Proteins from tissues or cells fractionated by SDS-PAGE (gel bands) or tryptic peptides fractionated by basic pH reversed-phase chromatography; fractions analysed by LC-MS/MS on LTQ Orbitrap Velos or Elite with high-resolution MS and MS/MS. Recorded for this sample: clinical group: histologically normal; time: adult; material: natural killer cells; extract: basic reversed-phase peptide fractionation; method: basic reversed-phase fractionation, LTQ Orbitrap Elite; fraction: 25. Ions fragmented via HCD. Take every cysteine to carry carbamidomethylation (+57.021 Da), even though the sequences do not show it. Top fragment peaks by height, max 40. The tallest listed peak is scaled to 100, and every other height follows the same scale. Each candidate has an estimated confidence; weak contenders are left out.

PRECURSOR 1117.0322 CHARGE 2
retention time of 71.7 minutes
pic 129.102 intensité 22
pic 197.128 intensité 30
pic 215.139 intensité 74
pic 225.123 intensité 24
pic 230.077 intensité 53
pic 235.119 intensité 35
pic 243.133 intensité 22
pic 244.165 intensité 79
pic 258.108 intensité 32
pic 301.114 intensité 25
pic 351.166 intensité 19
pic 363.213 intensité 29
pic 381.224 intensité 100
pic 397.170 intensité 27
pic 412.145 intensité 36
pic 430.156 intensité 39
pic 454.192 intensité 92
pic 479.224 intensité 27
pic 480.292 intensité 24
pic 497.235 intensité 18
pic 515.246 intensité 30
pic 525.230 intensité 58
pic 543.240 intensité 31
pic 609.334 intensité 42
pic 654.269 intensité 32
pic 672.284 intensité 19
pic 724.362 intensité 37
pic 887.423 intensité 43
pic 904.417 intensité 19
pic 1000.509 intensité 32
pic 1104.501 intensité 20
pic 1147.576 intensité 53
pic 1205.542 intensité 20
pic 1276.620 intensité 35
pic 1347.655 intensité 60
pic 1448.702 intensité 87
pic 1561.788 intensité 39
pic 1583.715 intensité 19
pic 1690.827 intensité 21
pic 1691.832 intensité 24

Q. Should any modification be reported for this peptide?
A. No, there is none to report.

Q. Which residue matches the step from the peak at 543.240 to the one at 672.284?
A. Subtraction gives 129.044, which matches the residue mass of glutamate (E) (129.043).

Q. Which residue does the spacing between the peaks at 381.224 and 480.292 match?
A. For a gap of 99.068, the match is valine (V), with residue mass 99.068.

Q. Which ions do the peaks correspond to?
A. 244.165 y2 +PK | 381.224 y3 +H | 480.292 y4 +V | 609.334 y5 +E | 724.362 y6 +D | 887.423 y7 +Y | 1000.509 y8 +L | 1147.576 y9 +F | 1276.620 y10 +E | 1347.655 y11 +A | 1448.702 y12 +T | 1561.788 y13 +L | 1690.827 y14 +E | 243.133 b2 +EI | 543.240 b6 | 672.284 b7 +E | 129.102 y1-H2O | 363.213 y3-H2O | 225.123 b2-H2O | 397.170 b4-H2O | 454.192 b5-H2O | 525.230 b6-H2O | 654.269 b7-H2O | 215.139 a2 | 515.246 a6 | 230.077 int GDG | 235.119 int HP | 258.108 int GAE | 301.114 int GDGA | 1691.832 y14+i

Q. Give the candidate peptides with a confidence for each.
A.
  EIGDGAELTAEFLYDEVHPK (prob. 0.99)

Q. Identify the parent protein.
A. Twinfilin-2 (TWF2, Q6IBS0), residues 296 to 315.